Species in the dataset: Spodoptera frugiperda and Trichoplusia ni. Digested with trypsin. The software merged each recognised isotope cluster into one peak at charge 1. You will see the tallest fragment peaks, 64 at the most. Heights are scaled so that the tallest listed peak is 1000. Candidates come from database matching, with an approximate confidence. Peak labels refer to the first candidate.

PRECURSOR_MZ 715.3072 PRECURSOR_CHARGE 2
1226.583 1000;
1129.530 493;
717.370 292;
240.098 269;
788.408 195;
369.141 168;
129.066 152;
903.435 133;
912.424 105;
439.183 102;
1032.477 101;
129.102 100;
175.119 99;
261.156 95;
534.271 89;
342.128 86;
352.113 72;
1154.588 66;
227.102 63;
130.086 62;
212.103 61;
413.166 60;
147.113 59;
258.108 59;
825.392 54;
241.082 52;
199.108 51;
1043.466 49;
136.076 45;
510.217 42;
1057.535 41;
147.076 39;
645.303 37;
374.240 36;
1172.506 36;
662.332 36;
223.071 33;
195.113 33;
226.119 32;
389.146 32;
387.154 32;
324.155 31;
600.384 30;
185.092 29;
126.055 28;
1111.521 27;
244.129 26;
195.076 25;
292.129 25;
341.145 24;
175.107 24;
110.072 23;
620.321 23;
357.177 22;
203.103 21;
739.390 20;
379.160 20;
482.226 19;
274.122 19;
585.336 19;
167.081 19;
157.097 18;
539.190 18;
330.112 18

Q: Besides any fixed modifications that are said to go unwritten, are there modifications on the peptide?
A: Yes, the peptide has carbamidomethylation on C8.

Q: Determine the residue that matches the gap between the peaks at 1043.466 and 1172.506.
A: Peak-to-peak difference 129.040; matches glutamate (E), residue mass 129.043.

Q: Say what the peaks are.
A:
147.113 y1 +K
261.156 y2 +N
374.240 y3 +L
534.271 y4 +C[Carbamidomethyl]
662.332 y5 +Q
825.392 y6 +Y
912.424 y7 +S
1043.466 y8 +M
1172.506 y9 +E
258.108 b2 +EQ
387.154 b3 +E
129.102 y1-H2O
130.086 y1-NH3
244.129 y2-NH3
645.303 y5-NH3
240.098 b2-H2O
241.082 b2-NH3
369.141 b3-H2O
379.160 SYQ internal
539.190 SYQC[Carbamidomethyl] internal
136.076 imm. Y

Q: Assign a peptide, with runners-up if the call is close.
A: EQEMSYQC[Carbamidomethyl]LNK
Probability: 99%

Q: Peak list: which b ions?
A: b2 and b3.

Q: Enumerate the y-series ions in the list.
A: y1, y2, y3, y4, y5, y6, y7, y8 and y9.

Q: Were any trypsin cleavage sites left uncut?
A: None were missed.